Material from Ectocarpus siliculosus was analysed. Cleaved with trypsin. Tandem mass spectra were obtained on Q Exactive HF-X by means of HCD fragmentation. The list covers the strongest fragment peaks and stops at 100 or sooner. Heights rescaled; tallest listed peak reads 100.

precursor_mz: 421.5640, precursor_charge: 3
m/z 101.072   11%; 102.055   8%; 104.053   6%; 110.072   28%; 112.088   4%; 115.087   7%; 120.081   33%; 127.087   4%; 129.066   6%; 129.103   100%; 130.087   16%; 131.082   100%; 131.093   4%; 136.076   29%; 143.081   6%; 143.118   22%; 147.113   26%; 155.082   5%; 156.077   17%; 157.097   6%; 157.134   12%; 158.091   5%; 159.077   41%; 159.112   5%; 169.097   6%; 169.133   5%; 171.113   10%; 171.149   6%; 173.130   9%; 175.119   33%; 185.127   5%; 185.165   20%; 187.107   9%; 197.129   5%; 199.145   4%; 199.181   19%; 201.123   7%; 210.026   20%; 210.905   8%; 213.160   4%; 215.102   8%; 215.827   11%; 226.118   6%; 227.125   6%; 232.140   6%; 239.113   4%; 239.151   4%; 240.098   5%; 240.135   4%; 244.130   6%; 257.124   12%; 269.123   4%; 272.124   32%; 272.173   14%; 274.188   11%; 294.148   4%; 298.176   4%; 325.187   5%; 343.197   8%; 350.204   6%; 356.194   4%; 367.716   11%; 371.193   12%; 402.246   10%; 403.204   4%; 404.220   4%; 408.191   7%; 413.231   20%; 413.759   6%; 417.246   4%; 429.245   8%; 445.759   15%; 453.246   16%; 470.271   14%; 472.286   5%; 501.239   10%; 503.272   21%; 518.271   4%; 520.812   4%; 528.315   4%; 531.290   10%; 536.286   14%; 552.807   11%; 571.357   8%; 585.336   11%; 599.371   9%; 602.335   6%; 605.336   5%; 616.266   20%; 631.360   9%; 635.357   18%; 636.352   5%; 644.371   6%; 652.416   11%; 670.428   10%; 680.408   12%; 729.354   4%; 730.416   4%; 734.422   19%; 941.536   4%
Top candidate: SAVDGVVVKNM(+15.99)K (confidence 0.99)
Modified residues: oxidation on M11 | Molecular formula: C53H95N15O18S | Source protein: NosD copper-binding protein (Esi_0395_0016, D7G073) | Residues: 174-185 | Measured neutral mass: 1261.670 Da | Order not fixed by the main ion series: S1-A2
Ions assigned:
mz,ion
104.053,Imm-M
129.103,y1-18
130.087,y1-17
131.082,a2
147.113,y1
159.077,b2
240.135,b3-18
272.124,int. VDG
294.148,y2
367.716,y6^2
371.193,int. VDGV
408.191,y3
413.759,y8-64^2
417.246,y7^2
445.759,y8^2
472.286,y4-64
503.272,y9^2
518.271,y4-18
520.812,y10-64^2
536.286,y4
552.807,y10^2
571.357,y5-64
635.357,y5
670.428,y6-64
734.422,y6
941.536,y9-64